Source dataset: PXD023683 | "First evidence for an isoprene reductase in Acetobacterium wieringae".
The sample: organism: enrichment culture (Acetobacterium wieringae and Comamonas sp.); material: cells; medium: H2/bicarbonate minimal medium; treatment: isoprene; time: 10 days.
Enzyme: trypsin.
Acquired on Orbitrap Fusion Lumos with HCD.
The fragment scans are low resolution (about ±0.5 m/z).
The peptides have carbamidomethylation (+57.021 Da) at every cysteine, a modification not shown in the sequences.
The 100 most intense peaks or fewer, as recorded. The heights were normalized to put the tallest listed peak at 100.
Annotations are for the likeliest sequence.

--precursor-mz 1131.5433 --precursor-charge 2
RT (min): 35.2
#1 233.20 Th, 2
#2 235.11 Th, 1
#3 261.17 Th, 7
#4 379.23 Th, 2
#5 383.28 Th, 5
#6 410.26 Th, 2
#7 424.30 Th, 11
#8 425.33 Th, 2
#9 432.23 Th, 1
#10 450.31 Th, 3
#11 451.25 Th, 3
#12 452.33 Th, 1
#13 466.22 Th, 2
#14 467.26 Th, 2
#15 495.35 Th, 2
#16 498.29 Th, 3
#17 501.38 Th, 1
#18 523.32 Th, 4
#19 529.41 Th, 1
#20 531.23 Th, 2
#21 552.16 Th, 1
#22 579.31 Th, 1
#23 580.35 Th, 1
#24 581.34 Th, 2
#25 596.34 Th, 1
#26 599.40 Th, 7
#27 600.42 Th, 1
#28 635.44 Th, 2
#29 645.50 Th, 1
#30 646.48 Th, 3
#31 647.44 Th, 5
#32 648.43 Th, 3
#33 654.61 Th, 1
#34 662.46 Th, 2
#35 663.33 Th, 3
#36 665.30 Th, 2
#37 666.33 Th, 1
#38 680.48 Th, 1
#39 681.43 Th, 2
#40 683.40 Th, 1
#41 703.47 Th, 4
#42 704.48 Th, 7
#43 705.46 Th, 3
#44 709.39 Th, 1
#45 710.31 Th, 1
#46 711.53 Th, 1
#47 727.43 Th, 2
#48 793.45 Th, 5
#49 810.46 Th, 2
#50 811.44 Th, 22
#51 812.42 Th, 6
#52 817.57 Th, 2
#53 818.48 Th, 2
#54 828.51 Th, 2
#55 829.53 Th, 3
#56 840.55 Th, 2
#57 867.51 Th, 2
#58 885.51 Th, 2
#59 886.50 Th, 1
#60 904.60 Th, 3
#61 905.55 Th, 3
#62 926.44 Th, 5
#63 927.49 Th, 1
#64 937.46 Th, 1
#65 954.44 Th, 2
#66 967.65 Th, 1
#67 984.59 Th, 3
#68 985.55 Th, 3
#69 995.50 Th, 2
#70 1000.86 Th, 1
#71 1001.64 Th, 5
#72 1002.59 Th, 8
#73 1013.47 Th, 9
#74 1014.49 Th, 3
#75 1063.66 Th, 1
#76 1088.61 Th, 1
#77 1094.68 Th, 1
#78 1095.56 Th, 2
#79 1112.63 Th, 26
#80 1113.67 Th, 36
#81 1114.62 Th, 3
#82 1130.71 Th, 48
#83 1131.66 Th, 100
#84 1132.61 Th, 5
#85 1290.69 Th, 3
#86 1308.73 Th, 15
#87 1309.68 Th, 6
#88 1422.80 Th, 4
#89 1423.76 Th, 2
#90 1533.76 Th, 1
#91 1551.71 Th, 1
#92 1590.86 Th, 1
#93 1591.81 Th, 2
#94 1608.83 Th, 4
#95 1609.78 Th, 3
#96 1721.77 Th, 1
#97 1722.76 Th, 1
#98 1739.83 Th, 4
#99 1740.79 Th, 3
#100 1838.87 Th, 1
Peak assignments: y3 at 383.28 | y4 at 498.29 | y5 at 599.40 | y7 at 811.44 | y8 at 926.44 | y9 at 1013.47 | y10 at 1112.63 | y12 at 1308.73 | y13 at 1422.80 | y14 at 1551.71 | y15 at 1608.83 | y16 at 1739.83 | y17 at 1838.87 | y18(2+) at 1001.64 | b2 at 261.17 | b3 at 424.30 | b4 at 523.32 | b7 at 840.55 | b8 at 954.44 | y5-H2O at 581.34 | y7-H2O at 793.45 | y9-H2O at 995.50 | y10-NH3 at 1095.56 | y12-H2O at 1290.69 | y14-H2O at 1533.76 | y15-H2O at 1590.86 | y15-NH3 at 1591.81 | y16-H2O at 1721.77 | b8-NH3 at 937.46 | a2 at 233.20 | a4 at 495.35 | a6 at 683.40 | b3 13C at 425.33 | y5 13C at 600.42 | y8 13C at 927.49 | y9 13C at 1014.49 | y12 13C at 1309.68 | y15 13C at 1609.78 | y16 13C at 1740.79
Possible identities:
  FLYVMGENPVVSDPDTN[+0.9840]HVK | confident
Mods: deamidation on N17 | Formula: C101H152N24O33S | Mass error: +2.0 ppm | Share of listed intensity explained: 36% | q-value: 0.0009 | Neutral mass: 2261.072 Da